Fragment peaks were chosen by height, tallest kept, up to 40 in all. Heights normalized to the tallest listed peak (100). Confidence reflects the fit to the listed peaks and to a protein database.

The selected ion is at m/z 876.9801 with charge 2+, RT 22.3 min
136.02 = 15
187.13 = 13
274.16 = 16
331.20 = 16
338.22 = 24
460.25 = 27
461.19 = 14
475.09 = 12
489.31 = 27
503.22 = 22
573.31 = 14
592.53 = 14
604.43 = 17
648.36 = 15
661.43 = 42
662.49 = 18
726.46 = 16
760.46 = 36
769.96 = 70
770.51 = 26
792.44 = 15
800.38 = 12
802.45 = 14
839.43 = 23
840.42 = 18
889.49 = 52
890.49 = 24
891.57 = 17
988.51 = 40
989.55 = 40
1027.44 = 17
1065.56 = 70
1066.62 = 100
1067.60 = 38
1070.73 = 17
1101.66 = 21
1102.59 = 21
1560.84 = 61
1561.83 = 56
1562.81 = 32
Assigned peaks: {"187.13": "a2", "592.53": "y10++", "726.46": "b6", "769.96": "y13++", "1027.44": "y9", "1560.84": "b14-H2O", "1561.83": "b14-H2O isotope"}
Sequences that fit:
1) VDLIERPPTEEVVTR (fairly confident, 90%)
Modifications: none
Explained intensity: 22%
Species: Nitrosopumilus maritimus
Neutral mass: 1751.946 Da
Order not shown by the fragments: V1-D2, L3-E5, P7-R15

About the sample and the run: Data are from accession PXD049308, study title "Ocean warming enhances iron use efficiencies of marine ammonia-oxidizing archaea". The sample comes from Nitrosopumilus maritimus SCM1. Proteolytic enzyme: trypsin. The peptides were measured on Orbitrap Fusion. Fragment masses are of low resolution, good to about 0.5 m/z.